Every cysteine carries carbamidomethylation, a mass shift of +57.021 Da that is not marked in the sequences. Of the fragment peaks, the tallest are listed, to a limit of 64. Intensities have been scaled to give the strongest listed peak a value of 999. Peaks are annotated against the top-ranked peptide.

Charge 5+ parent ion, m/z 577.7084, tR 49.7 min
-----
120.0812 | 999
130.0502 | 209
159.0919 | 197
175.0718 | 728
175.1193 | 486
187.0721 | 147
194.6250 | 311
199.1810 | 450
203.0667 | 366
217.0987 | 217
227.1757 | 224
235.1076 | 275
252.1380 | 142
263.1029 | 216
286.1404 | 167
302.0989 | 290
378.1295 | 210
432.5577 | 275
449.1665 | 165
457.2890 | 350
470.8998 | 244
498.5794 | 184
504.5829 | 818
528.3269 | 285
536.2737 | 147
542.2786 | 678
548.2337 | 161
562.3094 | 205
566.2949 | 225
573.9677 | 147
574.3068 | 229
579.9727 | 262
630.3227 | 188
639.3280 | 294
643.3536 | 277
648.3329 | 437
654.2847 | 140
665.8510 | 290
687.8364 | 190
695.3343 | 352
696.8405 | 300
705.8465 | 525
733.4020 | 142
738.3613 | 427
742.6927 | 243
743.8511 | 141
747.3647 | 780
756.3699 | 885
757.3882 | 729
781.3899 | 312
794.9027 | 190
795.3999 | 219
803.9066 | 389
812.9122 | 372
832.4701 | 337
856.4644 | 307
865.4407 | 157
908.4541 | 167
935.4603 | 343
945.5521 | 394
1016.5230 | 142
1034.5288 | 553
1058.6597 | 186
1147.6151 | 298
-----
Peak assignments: 175.1193 y1, 194.6250 y3²⁺, 252.1380 y4²⁺, 562.3094 y9²⁺, 648.3329 y11²⁺, 432.5577 y11³⁺, 705.8465 y12²⁺, 470.8998 y12³⁺, 756.3699 y13²⁺, 504.5829 y13³⁺, 812.9122 y14²⁺, 542.2786 y14³⁺, 579.9727 y15³⁺, 203.0667 b2, 654.2847 b6, 935.4603 b9, 1034.5288 b10, 1147.6151 b11, 574.3068 b11²⁺, 639.3280 y11-H2O²⁺, 696.8405 y12-H2O²⁺, 747.3647 y13-H2O²⁺, 803.9066 y14-H2O²⁺, 1016.5230 b10-H2O, 175.0718 a2, 199.1810 internal-LL-CO, 227.1757 internal-LL
Assignment: DSSQVHPLAVLLLTDGDVHIRDDGRR
Confidence: secure
Mods: none | Theoretical neutral mass: 2883.4951 Da | Error: +3.6 ppm | Matched intensity: 53% | Backbone bonds with an ion: 13 of 25 | Source protein: ATP-dependent RNA helicase DHX30 (DHX30, Q7L2E3) | Position in protein: 1090-1115 | Taxon: Homo sapiens | Residues the ladder does not order: D1-S2, S3-H6, P7-A9, G16-D17, V18-D22, G24-R25

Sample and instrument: Taxonomy: Homo sapiens. Protein digestion was performed with trypsin. Ions fragmented via HCD.